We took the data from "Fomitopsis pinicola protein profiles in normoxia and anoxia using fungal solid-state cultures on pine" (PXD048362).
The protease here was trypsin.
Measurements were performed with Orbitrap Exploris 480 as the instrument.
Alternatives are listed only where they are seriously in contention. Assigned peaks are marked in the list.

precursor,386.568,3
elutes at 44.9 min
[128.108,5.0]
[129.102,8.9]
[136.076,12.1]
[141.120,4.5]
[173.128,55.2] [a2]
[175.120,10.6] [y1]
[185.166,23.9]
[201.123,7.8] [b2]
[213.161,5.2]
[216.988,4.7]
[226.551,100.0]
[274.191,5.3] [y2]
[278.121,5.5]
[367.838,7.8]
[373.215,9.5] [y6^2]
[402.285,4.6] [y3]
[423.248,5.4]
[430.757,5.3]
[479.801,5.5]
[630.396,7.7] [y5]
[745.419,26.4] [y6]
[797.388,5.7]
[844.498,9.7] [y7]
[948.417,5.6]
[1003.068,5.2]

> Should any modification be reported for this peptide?
No, nothing to report.

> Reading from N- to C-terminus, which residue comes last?
Arginine (R)

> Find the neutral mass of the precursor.
1156.682 Da [(m/z − 1.00728) × 3].

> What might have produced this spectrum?
SIIVDDIKVR
Estimated probability: 0.99

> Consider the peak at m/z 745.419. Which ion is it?
Peak m/z 745.419 -> y6: the last 6 residues (DDIKVR), charge 1+.

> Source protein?
5-oxoprolinase (FOMPIDRAFT_1038182, S8F3H2, Fomitopsis schrenkii), residues 662 to 671.

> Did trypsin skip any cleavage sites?
Total missed: 1 (after K8).